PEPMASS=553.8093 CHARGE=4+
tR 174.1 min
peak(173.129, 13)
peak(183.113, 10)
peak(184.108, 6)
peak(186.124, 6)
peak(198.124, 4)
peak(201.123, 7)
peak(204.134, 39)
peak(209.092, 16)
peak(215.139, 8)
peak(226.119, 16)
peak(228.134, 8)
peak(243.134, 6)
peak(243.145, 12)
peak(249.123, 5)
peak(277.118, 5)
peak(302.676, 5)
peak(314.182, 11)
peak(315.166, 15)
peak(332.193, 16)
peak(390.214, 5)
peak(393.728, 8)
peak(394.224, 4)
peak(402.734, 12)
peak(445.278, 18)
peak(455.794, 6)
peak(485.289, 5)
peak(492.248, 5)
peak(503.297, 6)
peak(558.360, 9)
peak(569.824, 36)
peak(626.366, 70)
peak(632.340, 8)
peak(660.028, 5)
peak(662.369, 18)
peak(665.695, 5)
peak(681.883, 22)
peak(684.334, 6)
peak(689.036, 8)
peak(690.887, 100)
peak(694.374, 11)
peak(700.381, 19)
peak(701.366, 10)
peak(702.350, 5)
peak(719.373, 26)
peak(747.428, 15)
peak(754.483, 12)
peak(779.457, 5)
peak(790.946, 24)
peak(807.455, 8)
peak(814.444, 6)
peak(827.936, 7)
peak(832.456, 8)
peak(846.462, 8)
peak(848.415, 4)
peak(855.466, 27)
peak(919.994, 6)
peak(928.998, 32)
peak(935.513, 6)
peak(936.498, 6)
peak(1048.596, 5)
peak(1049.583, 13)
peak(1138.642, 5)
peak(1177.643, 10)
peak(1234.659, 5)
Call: LNKFESLELC[Nethylmaleimide]RPVLLQGK
Confidence in the match: 99%
Other contenders: none close
PTMs: N-ethylmaleimide on C10; Molecular formula: C100H166N26O28S; Calculated monoisotopic mass: 2211.2086 Da; Mass error: -0.2 ppm; Explained intensity: 80%; Backbone bonds with an ion: 15 of 17; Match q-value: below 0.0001
Labelled peaks: 173.13 [int(SL-CO)]; 183.11 [int(SL-H2O)]; 186.12 [y(2)-H2O]; 201.12 [int(SL)]; 204.13 [y(2)]; 215.14 [int(LE-CO)]; 228.13 [b(2)]; 243.13 [int(LE)]; 243.15 [b(4)-H2O 2+]; 249.12 [int(FE-CO)]; 277.12 [int(FE)]; 314.18 [y(3)-H2O]; 315.17 [y(3)-NH3]; 332.19 [y(3)]; 390.21 [int(NKF)]; 445.28 [y(4)]; 455.79 [y(8) 2+]; 485.29 [b(4)-H2O]; 492.25 [int(KFES)]; 503.30 [b(4)]; 558.36 [y(5)]; 569.82 [y(9) 2+]; 626.37 [y(10) 2+]; 632.34 [b(5)]; 662.37 [y(16) 3+]; 681.88 [y(11)-H2O 2+]; 690.89 [y(11) 2+]; 700.38 [y(17) 3+]; 701.37 [b(6)-H2O]; 702.35 [b(6)-NH3]; 719.37 [b(6)]; 747.43 [y(12) 2+]; 754.48 [y(7)]; 790.95 [y(13) 2+]; 814.44 [b(7)-H2O]; 827.94 [b(13) 2+]; 832.46 [b(7)]; 846.46 [y(14)-H2O 2+]; 855.47 [y(14) 2+]; 919.99 [y(15)-H2O 2+]; 929.00 [y(15) 2+]; 1138.64 [y(9)]

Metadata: organism=Drosophila melanogaster. Sample details: strain: S2R+; material: cells; genotype: control knockdown (lacZ dsRNA). The protein sample was treated with trypsin for digestion. The mass spectrometer used was Q Exactive Plus, with HCD as the fragmentation method.